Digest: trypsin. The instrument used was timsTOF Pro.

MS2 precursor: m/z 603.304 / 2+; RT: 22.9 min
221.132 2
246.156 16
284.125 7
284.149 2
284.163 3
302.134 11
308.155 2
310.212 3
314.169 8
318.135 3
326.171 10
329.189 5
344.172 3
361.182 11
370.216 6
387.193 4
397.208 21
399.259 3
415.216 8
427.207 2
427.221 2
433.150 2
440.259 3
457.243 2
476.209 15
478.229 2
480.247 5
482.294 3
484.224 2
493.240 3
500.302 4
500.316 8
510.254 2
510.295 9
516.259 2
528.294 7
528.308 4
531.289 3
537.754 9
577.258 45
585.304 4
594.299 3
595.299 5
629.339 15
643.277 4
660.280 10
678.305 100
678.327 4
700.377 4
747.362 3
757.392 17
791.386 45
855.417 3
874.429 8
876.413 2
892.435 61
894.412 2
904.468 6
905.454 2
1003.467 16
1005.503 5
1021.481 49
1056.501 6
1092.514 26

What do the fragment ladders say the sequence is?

The precursor sits at m/z 603.304 with charge 2+, so the neutral mass is 1204.593 Da.

y series | from C-terminus | start H2O + H+ (19.018):
y2 246.156: +227.138 = a mass that would fit A + R, or L/I + N, or Q + V
y3 361.182: +115.026 = D
y4 476.209: +115.027 = D
y5 577.258: +101.049 = T
y6 678.305: +101.047 = T
y7 791.386: +113.081 = L/I
y8 892.435: +101.049 = T
y9 1021.481: +129.046 = E
y10 1092.514: +71.033 = A
Last y -> MH+ (whole peptide): 113.09 = L/I

b ladder, starting at 1.007 for a proton, read from the N-terminus:
b 314.169: +313.162 = an unassigned stretch
b 415.216: +101.047 = T
b 528.308: +113.092 = L/I
b 629.339: +101.031 = T

What the steps support is LAETLTTDD[227.138]; they leave the rest open. L stands for leucine or isoleucine, which have the same mass.

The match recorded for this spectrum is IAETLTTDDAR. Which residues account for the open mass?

227.138 Da is AR, whose residues add up to 227.138.
Total: 1204.594 Da calculated, 1204.593 Da from the precursor.

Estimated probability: 99%
Peak identities:
| m/z | ion |
|---|---|
| 246.156 | y2 |
| 284.125 | int(AET-18) |
| 302.134 | int(AET) |
| 314.169 | b3 |
| 361.182 | y3 |
| 387.193 | y7-18^2+ |
| 397.208 | b4-18 |
| 415.216 | b4 |
| 476.209 | y4 |
| 510.295 | b5-18 |
| 528.308 | b5 |
| 537.754 | y10-18^2+ |
| 577.258 | y5 |
| 594.299 | precursor-18^2+ |
| 629.339 | b6 |
| 678.305 | y6 |
| 791.386 | y7 |
| 874.429 | y8-18 |
| 892.435 | y8 |
| 1003.467 | y9-18 |
| 1021.481 | y9 |
| 1092.514 | y10 |